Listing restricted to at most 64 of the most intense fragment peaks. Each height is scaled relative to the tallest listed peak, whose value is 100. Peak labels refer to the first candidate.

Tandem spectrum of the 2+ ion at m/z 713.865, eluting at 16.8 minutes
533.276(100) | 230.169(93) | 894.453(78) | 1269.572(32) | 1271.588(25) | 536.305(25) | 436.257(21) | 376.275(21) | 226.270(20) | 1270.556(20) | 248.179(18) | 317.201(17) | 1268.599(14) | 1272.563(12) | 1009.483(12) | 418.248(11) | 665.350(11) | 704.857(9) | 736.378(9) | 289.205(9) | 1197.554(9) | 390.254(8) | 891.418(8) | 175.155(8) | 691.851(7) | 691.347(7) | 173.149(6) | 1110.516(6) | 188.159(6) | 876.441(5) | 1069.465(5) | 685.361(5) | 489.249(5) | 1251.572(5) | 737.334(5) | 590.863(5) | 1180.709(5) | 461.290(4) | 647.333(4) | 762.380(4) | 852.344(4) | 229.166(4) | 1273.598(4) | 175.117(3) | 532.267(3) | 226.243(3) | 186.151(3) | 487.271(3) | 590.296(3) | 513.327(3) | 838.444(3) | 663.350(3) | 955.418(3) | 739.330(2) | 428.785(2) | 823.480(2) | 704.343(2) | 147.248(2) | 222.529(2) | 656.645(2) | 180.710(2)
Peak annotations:
376.275: y1
536.305: y2
665.350: y3
736.378: y4
894.453: y6
1009.483: y7
1110.516: y8
317.201: b1
418.248: b2
533.276: b3
590.296: b4
691.347: b5
762.380: b6
891.418: b7
647.333: y3-H2O
876.441: y6-H2O
289.205: a1
390.254: a2
663.350: a5
704.857: precursor-H2O++
230.169: tag ion
Potential peptides:
  (+229.16)-STN(+0.98)GTAEC(+57.02)K(+229.16) (prob. 99%)
Molecular formula: C52[13C]8H101N13[15N]2O22S
Share of listed intensity explained: 60%
Cleavages seen: 8 of 8
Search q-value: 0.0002
Protein match: AT-rich interactive domain-containing protein 2 (ARID2, Q68CP9)
Residues: 1505-1513
Organism: Homo sapiens
Neutral mass: 1425.715 Da
Order not shown by the fragments: none

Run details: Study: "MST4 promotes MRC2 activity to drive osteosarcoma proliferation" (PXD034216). The sample is from Homo sapiens. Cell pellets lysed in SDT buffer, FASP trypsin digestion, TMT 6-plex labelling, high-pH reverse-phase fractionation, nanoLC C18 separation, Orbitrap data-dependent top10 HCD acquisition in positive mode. Experimental condition: strain: SaOS-2; material: osteosarcoma cells; tmt mix: MST4 overexpression and empty vector control, three replicates each. Digestion was done with trypsin. The instrument was Orbitrap Fusion, and the fragmentation method was HCD.